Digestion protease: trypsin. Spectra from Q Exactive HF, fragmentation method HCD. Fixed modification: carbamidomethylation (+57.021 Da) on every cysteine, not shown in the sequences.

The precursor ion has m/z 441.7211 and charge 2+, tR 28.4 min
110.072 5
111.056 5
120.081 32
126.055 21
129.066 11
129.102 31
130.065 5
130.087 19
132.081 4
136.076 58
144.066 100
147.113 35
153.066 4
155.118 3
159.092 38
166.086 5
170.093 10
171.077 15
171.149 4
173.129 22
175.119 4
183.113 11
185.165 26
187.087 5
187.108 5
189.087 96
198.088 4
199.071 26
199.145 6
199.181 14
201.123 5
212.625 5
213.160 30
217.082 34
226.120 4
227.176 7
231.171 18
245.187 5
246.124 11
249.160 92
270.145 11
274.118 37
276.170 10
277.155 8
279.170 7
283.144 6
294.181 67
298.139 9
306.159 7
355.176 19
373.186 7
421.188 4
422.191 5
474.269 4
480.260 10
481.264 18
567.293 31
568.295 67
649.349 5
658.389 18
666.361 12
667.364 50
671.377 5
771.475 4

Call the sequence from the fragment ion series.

Precursor: m/z 441.7211; charge: 2+; neutral mass: 881.428 Da.

Beginning at water plus a proton (19.018), read the y ions from the C-terminus:
y1 147.113: +128.095 = K
y2 294.181: +147.068 = F
y3 480.260: +186.079 = W
y4 567.293: +87.033 = S
y5 666.361: +99.068 = V
From the last y ion up to MH+: 216.07 = perhaps D + T, or E + S (order unknown)

Putting the steps together: [gap 216.07]VSWFK. This is not a full sequence.

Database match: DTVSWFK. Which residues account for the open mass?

216.07: DT, 216.075 by calculation
The peptide's calculated mass is 881.428 Da.

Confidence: firm, 99%
Ion assignments: a2 189.087; y2 294.181; immonium W 159.092; y1 147.113; b2 217.082; immonium F 120.081; y4 567.293; y1-H2O 129.102; b2-H2O 199.071; internal VSW-H2O 355.176; y1-NH3 130.087; y5 666.361; y3 480.260; y2-H2O 276.170; b3-H2O 298.139; y2-NH3 277.155; internal VSW 373.186; internal SWF 421.188